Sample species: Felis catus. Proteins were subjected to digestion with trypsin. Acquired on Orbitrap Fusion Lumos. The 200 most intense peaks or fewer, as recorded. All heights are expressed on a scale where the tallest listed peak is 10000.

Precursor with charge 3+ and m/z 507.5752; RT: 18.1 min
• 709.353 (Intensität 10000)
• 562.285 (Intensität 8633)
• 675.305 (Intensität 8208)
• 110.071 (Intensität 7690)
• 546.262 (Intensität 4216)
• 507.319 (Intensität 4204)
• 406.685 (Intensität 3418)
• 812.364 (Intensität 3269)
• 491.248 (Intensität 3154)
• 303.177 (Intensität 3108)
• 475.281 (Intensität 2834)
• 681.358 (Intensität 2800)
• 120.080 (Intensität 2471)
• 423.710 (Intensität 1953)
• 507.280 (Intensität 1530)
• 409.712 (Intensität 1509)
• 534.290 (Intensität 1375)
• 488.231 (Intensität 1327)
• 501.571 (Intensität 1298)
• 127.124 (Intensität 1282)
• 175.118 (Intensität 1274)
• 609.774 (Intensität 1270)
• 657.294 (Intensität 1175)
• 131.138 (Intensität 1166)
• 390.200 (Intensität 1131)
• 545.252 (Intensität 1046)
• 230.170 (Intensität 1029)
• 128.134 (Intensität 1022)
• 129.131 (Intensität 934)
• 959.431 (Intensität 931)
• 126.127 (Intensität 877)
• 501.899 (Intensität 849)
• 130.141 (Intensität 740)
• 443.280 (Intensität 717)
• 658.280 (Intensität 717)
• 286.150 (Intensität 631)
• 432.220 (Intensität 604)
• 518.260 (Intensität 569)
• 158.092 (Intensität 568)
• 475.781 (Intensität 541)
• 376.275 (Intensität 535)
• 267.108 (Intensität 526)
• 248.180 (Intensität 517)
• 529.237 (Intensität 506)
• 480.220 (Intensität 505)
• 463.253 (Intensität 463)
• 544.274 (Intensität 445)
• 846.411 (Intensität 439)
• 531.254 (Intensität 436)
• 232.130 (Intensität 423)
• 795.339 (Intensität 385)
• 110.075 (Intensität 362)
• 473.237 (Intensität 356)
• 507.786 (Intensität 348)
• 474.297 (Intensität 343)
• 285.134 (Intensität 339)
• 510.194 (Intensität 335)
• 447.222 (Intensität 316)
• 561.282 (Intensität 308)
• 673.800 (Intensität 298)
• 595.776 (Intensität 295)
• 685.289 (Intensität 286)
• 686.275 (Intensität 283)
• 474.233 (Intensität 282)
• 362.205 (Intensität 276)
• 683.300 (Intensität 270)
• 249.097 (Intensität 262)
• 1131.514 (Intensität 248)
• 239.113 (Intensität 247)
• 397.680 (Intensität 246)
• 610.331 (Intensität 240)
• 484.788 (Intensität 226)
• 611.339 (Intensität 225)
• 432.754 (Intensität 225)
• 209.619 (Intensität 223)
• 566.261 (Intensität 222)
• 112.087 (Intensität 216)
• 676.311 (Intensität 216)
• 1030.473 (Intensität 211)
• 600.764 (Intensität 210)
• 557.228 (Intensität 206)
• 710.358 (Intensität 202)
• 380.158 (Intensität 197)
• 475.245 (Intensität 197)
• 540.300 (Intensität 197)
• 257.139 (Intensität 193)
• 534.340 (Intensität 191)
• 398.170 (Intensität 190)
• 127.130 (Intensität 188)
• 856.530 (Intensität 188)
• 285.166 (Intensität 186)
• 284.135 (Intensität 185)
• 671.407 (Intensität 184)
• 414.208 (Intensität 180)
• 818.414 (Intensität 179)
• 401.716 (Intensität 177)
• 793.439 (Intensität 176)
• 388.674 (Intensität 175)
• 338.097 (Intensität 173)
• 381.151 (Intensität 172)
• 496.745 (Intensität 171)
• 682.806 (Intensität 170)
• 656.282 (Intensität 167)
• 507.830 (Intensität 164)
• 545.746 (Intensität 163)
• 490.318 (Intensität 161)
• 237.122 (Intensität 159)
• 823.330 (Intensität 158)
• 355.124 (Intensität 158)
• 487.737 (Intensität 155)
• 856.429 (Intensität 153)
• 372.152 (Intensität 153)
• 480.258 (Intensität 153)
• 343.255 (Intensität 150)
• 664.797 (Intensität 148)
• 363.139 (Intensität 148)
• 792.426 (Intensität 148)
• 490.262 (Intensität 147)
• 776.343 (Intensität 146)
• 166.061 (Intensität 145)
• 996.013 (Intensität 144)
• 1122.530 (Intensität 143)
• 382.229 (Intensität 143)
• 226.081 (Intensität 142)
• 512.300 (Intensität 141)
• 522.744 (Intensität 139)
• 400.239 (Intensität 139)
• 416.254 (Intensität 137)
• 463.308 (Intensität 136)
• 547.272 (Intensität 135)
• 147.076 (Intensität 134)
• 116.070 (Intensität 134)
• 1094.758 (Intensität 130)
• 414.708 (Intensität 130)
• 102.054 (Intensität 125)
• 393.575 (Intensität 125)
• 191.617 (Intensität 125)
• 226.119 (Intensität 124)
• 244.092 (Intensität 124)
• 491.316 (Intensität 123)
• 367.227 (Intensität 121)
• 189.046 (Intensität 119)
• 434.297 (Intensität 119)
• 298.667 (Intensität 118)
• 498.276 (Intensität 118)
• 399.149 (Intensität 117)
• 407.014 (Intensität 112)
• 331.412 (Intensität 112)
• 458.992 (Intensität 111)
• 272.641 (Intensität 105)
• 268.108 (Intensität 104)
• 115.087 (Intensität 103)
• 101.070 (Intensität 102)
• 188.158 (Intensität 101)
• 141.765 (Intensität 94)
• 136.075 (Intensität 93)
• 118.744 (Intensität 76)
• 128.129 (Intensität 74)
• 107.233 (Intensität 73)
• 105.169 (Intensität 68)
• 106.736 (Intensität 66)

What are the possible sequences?
[TMT6plex]-C[Carbamidomethyl]TAFHENEQR
Certainty: 99%

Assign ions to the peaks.
101.07 (imm(Q)) | 102.05 (imm(E)) | 110.07 (imm(H)) | 112.09 (imm(R-17)) | 120.08 (imm(F)) | 126.13 (reporter) | 127.12 (reporter) | 127.13 (reporter) | 128.13 (reporter) | 128.13 (reporter) | 129.13 (reporter) | 130.14 (reporter) | 131.14 (reporter) | 158.09 (y1-17) | 175.12 (y1) | 226.08 (int. EN-18) | 230.17 (whole tag) | 239.11 (int. HE-28) | 244.09 (int. EN) | 249.10 (int. HE-18) | 257.14 (int. FH-28) | 267.11 (int. HE) | 268.11 (int. HE M+1) | 285.13 (int. FH) | 285.17 (y2-18) | 286.15 (y2-17) | 303.18 (y2) | 362.21 (a1) | 363.14 (int. HEN-18) | 372.15 (int. NEQ) | 381.15 (int. HEN) | 390.20 (b1) | 397.68 (y6-18^2) | 398.17 (y6-17^2) | 406.69 (y6^2) | 414.21 (y3-18) | 423.71 (b5^2) | 432.22 (y3) | 463.25 (a2) | 473.24 (b2-18) | 480.22 (y7^2) | 488.23 (b6^2) | 491.25 (b2) | 501.57 (precursor-18^3) | 501.90 (precursor-17^3) | 510.19 (int. HENE) | 529.24 (y4-17) | 534.29 (a3) | 544.27 (b3-18) | 545.25 (b7^2) | 546.26 (y4) | 562.29 (b3) | 566.26 (y9^2) | 600.76 (b8-18^2) | 609.77 (b8^2) | 657.29 (y5-18) | 658.28 (y5-17) | 664.80 (b9-18^2) | 673.80 (b9^2) | 675.31 (y5) | 676.31 (y5 M+1) | 681.36 (a4) | 709.35 (b4) | 710.36 (b4 M+1) | 795.34 (y6-17) | 812.36 (y6) | 818.41 (a5) | 846.41 (b5) | 959.43 (y7) | 1030.47 (y8) | 1131.51 (y9)

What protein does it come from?
Albumin (ALB, P49064), residues 148 to 157.